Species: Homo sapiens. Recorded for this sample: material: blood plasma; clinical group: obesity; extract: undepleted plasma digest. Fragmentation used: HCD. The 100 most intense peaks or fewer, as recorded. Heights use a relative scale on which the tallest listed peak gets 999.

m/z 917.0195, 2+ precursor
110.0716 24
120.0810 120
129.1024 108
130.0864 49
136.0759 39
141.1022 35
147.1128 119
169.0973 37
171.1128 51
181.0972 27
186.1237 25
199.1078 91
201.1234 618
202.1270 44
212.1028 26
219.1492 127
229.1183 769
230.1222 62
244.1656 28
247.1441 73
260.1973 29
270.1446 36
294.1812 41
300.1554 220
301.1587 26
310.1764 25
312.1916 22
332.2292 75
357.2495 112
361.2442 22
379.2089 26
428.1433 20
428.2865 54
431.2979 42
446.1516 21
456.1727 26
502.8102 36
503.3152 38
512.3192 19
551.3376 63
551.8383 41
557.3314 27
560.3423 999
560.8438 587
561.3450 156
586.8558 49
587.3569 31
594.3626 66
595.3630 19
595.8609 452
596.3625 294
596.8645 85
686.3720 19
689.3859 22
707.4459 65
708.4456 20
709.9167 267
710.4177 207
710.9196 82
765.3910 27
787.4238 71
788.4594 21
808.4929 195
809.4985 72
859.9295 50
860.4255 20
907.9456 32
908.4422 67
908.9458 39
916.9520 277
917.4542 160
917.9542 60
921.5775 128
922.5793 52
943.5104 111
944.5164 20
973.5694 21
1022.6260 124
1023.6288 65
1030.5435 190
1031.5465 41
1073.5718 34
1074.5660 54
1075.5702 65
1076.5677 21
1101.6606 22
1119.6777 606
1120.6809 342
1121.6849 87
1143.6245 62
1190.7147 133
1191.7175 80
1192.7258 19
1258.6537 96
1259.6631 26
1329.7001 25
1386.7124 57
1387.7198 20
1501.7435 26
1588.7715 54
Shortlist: {"[Carbamyl]-ATAKDIAPTLTLYVGKK": 0.90}
Formula: C83H141N21O25 | Mass error: -8.9 ppm | Share of listed intensity explained: 76% | Bonds covered: 11 of 16
Peak assignments:
mz,ion
129.10,y1-H2O
130.09,y1-NH3
136.08,imm. Y
141.10,internal-AP-CO
147.11,y1
169.10,internal-AP
171.11,internal-PT-CO
181.10,internal-PT-H2O
186.12,internal-GK
199.11,internal-PT
201.12,internal-DI-CO
202.13,internal-DI-CO 13C
229.12,internal-DI
230.12,internal-DI 13C
270.14,internal-APT
294.18,internal-PTL-H2O
300.16,internal-DIA
301.16,internal-DIA 13C
312.19,internal-PTL
332.23,y3
431.30,y4
502.81,y9-H2O^2+
503.32,y9-H2O^2+ 13C
551.34,y10-H2O^2+
551.84,y10-H2O^2+ 13C
560.34,y10^2+
560.84,y10^2+ 13C
561.35,y10^2+ 13C2
586.86,y11-H2O^2+
587.36,y11-H2O^2+ 13C
594.36,y5
595.36,y5 13C
595.86,y11^2+
596.36,y11^2+ 13C
596.86,y11^2+ 13C2
689.39,internal-PTLTLY
707.45,y6
708.45,y6 13C
709.92,y13^2+
710.42,y13^2+ 13C
710.92,y13^2+ 13C2
808.49,y7
809.50,y7 13C
921.58,y8
922.58,y8 13C
1022.63,y9
1023.63,y9 13C
1101.66,y10-H2O
1119.68,y10
1120.68,y10 13C
1121.68,y10 13C2
1190.71,y11
1191.72,y11 13C
1192.73,y11 13C2